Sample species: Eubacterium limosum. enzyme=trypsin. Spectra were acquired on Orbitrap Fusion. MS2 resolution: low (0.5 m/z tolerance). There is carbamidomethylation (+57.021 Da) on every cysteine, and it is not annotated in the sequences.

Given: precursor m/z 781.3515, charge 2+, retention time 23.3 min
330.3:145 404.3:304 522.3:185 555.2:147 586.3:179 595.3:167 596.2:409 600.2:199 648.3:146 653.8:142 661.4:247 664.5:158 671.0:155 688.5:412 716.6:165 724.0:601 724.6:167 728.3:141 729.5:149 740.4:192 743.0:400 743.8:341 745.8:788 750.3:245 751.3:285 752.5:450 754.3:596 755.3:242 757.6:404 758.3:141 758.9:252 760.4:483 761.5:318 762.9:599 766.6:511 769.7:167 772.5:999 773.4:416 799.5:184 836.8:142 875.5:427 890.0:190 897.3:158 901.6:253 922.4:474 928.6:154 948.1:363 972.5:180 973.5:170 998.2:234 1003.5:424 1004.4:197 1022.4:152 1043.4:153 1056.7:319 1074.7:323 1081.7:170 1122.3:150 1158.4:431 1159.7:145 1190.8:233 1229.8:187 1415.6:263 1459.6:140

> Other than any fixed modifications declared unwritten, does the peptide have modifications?
Nope.

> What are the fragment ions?
y4 at 404.3, y7 at 661.4, y8 at 760.4, y9 at 875.5, y10 at 1003.5, y11 at 1074.7, y12^2+ at 595.3, y14^2+ at 688.5, y15^2+ at 724.0, b9 at 901.6, b10 at 972.5, b11 at 1043.4, b11^2+ at 522.3, b12 at 1158.4, b15 at 1415.6, precursor-H2O^2+ at 772.5, y10 isotope at 1004.4

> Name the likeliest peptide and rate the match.
DAADDAKDVAADAADK
Confidence in the match: very strong, 99%

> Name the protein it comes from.
YtxH domain-containing protein (B2M23_11735, A0AAC9W2Y6), residues 128 to 143.

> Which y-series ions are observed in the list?
y4, y7, y8, y9, y10, y11, y12, y14 and y15.

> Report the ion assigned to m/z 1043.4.
m/z 1043.4 is identified as b11, representing the first 11 residues (DAADDAKDVAA), charge 1+.

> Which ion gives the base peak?
Peak m/z 772.5 -> precursor-H2O^2+: the whole peptide after loss of water.